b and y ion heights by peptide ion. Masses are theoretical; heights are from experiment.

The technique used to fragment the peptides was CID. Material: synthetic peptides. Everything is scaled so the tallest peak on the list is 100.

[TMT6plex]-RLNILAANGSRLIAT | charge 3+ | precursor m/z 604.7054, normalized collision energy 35
[307.203, 31%] [b3^2]
[363.745, 38%] [b4^2]
[386.271, 8%] [b1]
[420.287, 88%] [b5^2]
[455.805, 92%] [b6^2]
[487.275, 4%] [y10^2]
[491.324, 92%] [b7^2]
[499.355, 8%] [b2]
[543.817, 8%] [y11^2]
[548.345, 77%] [b8^2]
[573.372, 31%] [y5]
[576.856, 46%] [b9^2]
[613.398, 12%] [b3]
[620.372, 15%] [b10^2]
[660.404, 15%] [y6]
[698.423, 42%] [b11^2]
[713.922, 8%] [y14^2]
[717.425, 54%] [y7]
[726.482, 23%] [b4]
[754.965, 50%] [b12^2]
[811.507, 100%] [b13^2]
[831.468, 65%] [y8]
[839.566, 27%] [b5]
[847.025, 92%] [b14^2]
[902.505, 58%] [y9]
[910.604, 19%] [b6]
[973.543, 54%] [y10]
[981.641, 8%] [b7]
[1086.627, 12%] [y11]

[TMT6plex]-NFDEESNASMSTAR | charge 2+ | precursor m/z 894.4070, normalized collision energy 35
[344.213, 13%] [b1]
[347.204, 1%] [y3]
[434.236, 3%] [y4]
[491.282, 11%] [b2]
[565.276, 4%] [y5]
[606.308, 100%] [b3]
[652.308, 10%] [y6]
[722.804, 1%] [y13^2]
[723.345, 9%] [y7]
[735.351, 25%] [b4]
[837.388, 11%] [y8]
[864.394, 43%] [b5]
[924.420, 37%] [y9]
[951.426, 9%] [b6]
[1053.463, 24%] [y10]
[1065.469, 13%] [b7]
[1136.506, 15%] [b8]
[1182.505, 91%] [y11]
[1223.538, 10%] [b9]
[1297.532, 18%] [y12]
[1354.578, 7%] [b10]
[1441.610, 4%] [b11]
[1444.601, 15%] [y13]
[1542.658, 2%] [b12]
[1613.695, 9%] [b13]

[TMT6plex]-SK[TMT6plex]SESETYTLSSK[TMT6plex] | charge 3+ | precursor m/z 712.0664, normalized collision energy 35
[332.216, 2%] [y4^2]
[337.734, 4%] [b2^2]
[376.276, 18%] [y1]
[445.771, 16%] [b4^2]
[463.308, 21%] [y2]
[464.271, 5%] [y6^2]
[489.287, 11%] [b5^2]
[514.795, 2%] [y7^2]
[550.340, 67%] [y3]
[553.808, 25%] [b6^2]
[579.316, 2%] [y8^2]
[604.332, 40%] [b7^2]
[622.832, 2%] [y9^2]
[663.424, 100%] [y4]
[674.460, 4%] [b2]
[685.864, 33%] [b8^2]
[687.354, 16%] [y10^2]
[730.870, 2%] [y11^2]
[736.388, 40%] [b9^2]
[761.492, 7%] [b3]
[764.472, 26%] [y5]
[792.930, 23%] [b10^2]
[836.446, 21%] [b11^2]
[879.962, 4%] [b12^2]
[890.535, 2%] [b4]
[909.498, 5%] [y12^2]
[927.535, 9%] [y6]
[1028.583, 9%] [y7]
[1106.609, 4%] [b6]
[1157.625, 2%] [y8]
[1244.657, 4%] [y9]

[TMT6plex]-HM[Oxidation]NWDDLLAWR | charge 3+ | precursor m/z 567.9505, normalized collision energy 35
[175.119, 3%] [y1]
[257.636, 3%] [b2^2]
[314.657, 17%] [b3^2]
[361.198, 14%] [y2]
[367.229, 15%] [b1]
[387.219, 1%] [y6^2]
[407.697, 18%] [b4^2]
[432.235, 41%] [y3]
[465.210, 44%] [b5^2]
[514.265, 27%] [b2]
[522.724, 100%] [b6^2]
[537.772, 5%] [y8^2]
[545.319, 47%] [y4]
[579.266, 20%] [b7^2]
[594.793, 1%] [y9^2]
[628.307, 9%] [b3]
[635.808, 16%] [b8^2]
[658.404, 16%] [y5]
[668.311, 5%] [y10^2]
[671.327, 11%] [b9^2]
[764.366, 2%] [b10^2]
[773.430, 27%] [y6]
[888.457, 28%] [y7]
[929.414, 1%] [b5]
[1044.441, 3%] [b6]
[1074.537, 4%] [y8]
[1188.580, 1%] [y9]

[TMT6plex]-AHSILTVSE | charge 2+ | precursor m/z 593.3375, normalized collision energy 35
[235.092, 18%] [y2]
[319.695, 11%] [b4^2]
[334.161, 7%] [y3]
[376.237, 29%] [b5^2]
[426.761, 61%] [b6^2]
[435.209, 11%] [y4]
[438.266, 4%] [b2]
[443.237, 4%] [y8^2]
[476.295, 36%] [b7^2]
[519.811, 100%] [b8^2]
[525.298, 11%] [b3]
[548.293, 25%] [y5]
[638.382, 25%] [b4]
[751.466, 36%] [b5]
[852.514, 21%] [b6]
[951.582, 14%] [b7]

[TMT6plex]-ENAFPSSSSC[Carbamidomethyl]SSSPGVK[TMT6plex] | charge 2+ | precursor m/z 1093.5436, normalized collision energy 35
[359.213, 10%] [b1]
[376.276, 19%] [y1]
[473.256, 36%] [b2]
[475.344, 5%] [y2]
[532.366, 5%] [y3]
[544.293, 35%] [b3]
[629.418, 62%] [y4]
[656.324, 1%] [y11^2]
[691.361, 70%] [b4]
[699.840, 2%] [y12^2]
[716.450, 18%] [y5]
[748.367, 4%] [y13^2]
[788.414, 1%] [b5]
[803.482, 26%] [y6]
[821.901, 1%] [y14^2]
[857.419, 1%] [y15^2]
[875.446, 12%] [b6]
[890.514, 18%] [y7]
[914.441, 2%] [y16^2]
[962.478, 12%] [b7]
[1049.510, 17%] [b8]
[1050.545, 13%] [y8]
[1136.542, 3%] [b9]
[1137.577, 15%] [y9]
[1224.609, 13%] [y10]
[1296.573, 7%] [b10]
[1311.641, 7%] [y11]
[1383.605, 3%] [b11]
[1398.673, 7%] [y12]
[1470.637, 6%] [b12]
[1495.726, 100%] [y13]
[1557.669, 22%] [b13]
[1642.794, 13%] [y14]
[1711.743, 4%] [b15]
[1713.832, 7%] [y15]
[1810.812, 20%] [b16]
[1827.874, 6%] [y16]

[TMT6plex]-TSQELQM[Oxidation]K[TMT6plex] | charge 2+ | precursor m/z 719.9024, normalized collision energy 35
[331.218, 30%] [b1]
[376.276, 63%] [y1]
[382.731, 3%] [y4^2]
[418.250, 17%] [b2]
[447.252, 8%] [y5^2]
[511.281, 17%] [y6^2]
[523.311, 36%] [y2]
[546.308, 25%] [b3]
[554.797, 2%] [y7^2]
[651.370, 43%] [y3]
[675.351, 100%] [b4]
[764.454, 43%] [y4]
[788.435, 29%] [b5]
[893.496, 13%] [y5]
[916.494, 36%] [b6]
[1021.555, 14%] [y6]
[1063.529, 27%] [b7]
[1108.587, 24%] [y7]

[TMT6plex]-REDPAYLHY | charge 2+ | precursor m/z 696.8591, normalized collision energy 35
[319.140, 12%] [y2]
[386.271, 4%] [b1]
[432.224, 4%] [y3]
[481.251, 6%] [b6^2]
[504.227, 3%] [y8^2]
[515.314, 5%] [b2]
[537.793, 21%] [b7^2]
[595.287, 3%] [y4]
[606.322, 55%] [b8^2]
[630.341, 100%] [b3]
[763.377, 67%] [y6]
[798.431, 4%] [b5]
[878.404, 2%] [y7]
[961.494, 9%] [b6]
[1074.578, 31%] [b7]

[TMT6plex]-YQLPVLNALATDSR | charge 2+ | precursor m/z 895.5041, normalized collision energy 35
[262.151, 11%] [y2]
[377.178, 1%] [y3]
[424.217, 1%] [y8^2]
[478.226, 2%] [y4]
[521.292, 49%] [b2]
[530.293, 1%] [y10^2]
[549.263, 5%] [y5]
[578.820, 2%] [y11^2]
[634.376, 59%] [b3]
[635.362, 23%] [y12^2]
[662.347, 6%] [y6]
[699.391, 1%] [y13^2]
[731.429, 5%] [b4]
[733.384, 10%] [y7]
[830.497, 22%] [b5]
[847.427, 20%] [y8]
[943.581, 15%] [b6]
[960.511, 11%] [y9]
[1057.624, 8%] [b7]
[1059.579, 6%] [y10]
[1128.661, 9%] [b8]
[1156.632, 100%] [y11]
[1241.745, 9%] [b9]
[1269.716, 5%] [y12]
[1312.783, 6%] [b10]
[1413.830, 3%] [b11]
[1528.857, 27%] [b12]
[1615.889, 4%] [b13]

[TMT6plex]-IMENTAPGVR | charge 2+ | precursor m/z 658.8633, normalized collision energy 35
[343.254, 36%] [b1]
[428.262, 36%] [y4]
[474.295, 19%] [b2]
[499.299, 14%] [y5]
[600.346, 9%] [y6]
[603.337, 37%] [b3]
[714.389, 44%] [y7]
[717.380, 11%] [b4]
[818.428, 26%] [b5]
[843.432, 30%] [y8]
[889.465, 100%] [b6]
[974.472, 81%] [y9]
[986.518, 2%] [b7]
[1043.539, 11%] [b8]
[1142.608, 23%] [b9]

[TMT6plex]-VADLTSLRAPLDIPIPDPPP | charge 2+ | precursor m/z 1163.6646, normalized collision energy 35
[515.303, 3%] [b3]
[732.393, 2%] [y7]
[741.430, 8%] [b12^2]
[755.935, 2%] [y14^2]
[797.972, 2%] [b13^2]
[799.451, 2%] [y15^2]
[845.477, 4%] [y8]
[846.498, 2%] [b14^2]
[849.975, 1%] [y16^2]
[903.040, 9%] [b15^2]
[960.504, 1%] [y9]
[999.549, 6%] [y19^2]
[1009.080, 100%] [b17^2]
[1057.607, 4%] [b18^2]
[1073.588, 2%] [y10]
[1085.652, 5%] [b8]
[1106.133, 18%] [b19^2]
[1366.826, 1%] [b11]
[1397.779, 1%] [y13]
[1481.853, 10%] [b12]
[1594.937, 8%] [b13]
[1597.895, 1%] [y15]
[1698.943, 2%] [y16]
[1805.073, 6%] [b15]
[1812.027, 2%] [y17]

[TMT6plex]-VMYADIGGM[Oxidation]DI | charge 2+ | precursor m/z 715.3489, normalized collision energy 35
[247.129, 3%] [y2]
[329.239, 5%] [b1]
[394.164, 3%] [y3]
[451.186, 8%] [y4]
[460.279, 10%] [b2]
[508.207, 45%] [y5]
[621.291, 20%] [y6]
[623.342, 13%] [b3]
[694.380, 34%] [b4]
[736.318, 11%] [y7]
[807.355, 6%] [y8]
[809.406, 24%] [b5]
[922.491, 100%] [b6]
[970.419, 9%] [y9]
[979.512, 19%] [b7]
[1036.533, 12%] [b8]
[1101.459, 4%] [y10]
[1183.569, 8%] [b9]
[1298.596, 6%] [b10]

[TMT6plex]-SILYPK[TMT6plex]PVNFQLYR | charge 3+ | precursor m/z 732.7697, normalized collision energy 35
[317.202, 10%] [b1]
[338.182, 2%] [y2]
[430.286, 15%] [b2]
[451.266, 2%] [y3]
[518.782, 2%] [y8^2]
[543.370, 39%] [b3]
[579.325, 3%] [y4]
[580.876, 100%] [b6^2]
[678.936, 18%] [b8^2]
[697.411, 8%] [y9^2]
[706.434, 45%] [b4]
[726.393, 4%] [y5]
[735.958, 4%] [b9^2]
[745.938, 92%] [y10^2]
[809.492, 10%] [b10^2]
[827.469, 33%] [y11^2]
[840.436, 10%] [y6]
[873.521, 42%] [b11^2]
[884.011, 27%] [y12^2]
[930.063, 21%] [b12^2]
[939.505, 3%] [y7]
[940.553, 17%] [y13^2]
[1011.595, 18%] [b13^2]
[1036.557, 52%] [y8]
[1160.744, 2%] [b6]
[1393.815, 1%] [y9]
[1490.868, 10%] [y10]

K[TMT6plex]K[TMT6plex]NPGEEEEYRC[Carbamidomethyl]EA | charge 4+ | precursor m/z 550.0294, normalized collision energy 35
[328.552, 2%] [b5^3]
[349.650, 1%] [y5^2]
[358.265, 3%] [b2^2]
[371.566, 15%] [b6^3]
[379.128, 5%] [y3]
[415.287, 37%] [b3^2]
[457.594, 69%] [b8^3]
[478.693, 5%] [y7^2]
[492.324, 9%] [b5^2]
[500.608, 72%] [b9^3]
[535.229, 24%] [y4]
[554.963, 3%] [b10^3]
[556.845, 16%] [b6^2]
[606.997, 34%] [b11^3]
[607.735, 14%] [y9^2]
[613.951, 2%] [y13^3]
[621.366, 14%] [b7^2]
[660.340, 26%] [b12^3]
[684.772, 3%] [y11^2]
[685.888, 11%] [b8^2]
[698.293, 20%] [y5]
[703.354, 100%] [b13^3]
[715.523, 1%] [b2]
[750.409, 10%] [b9^2]
[827.335, 12%] [y6]
[829.566, 2%] [b3]
[956.378, 4%] [y7]
[1085.420, 1%] [y8]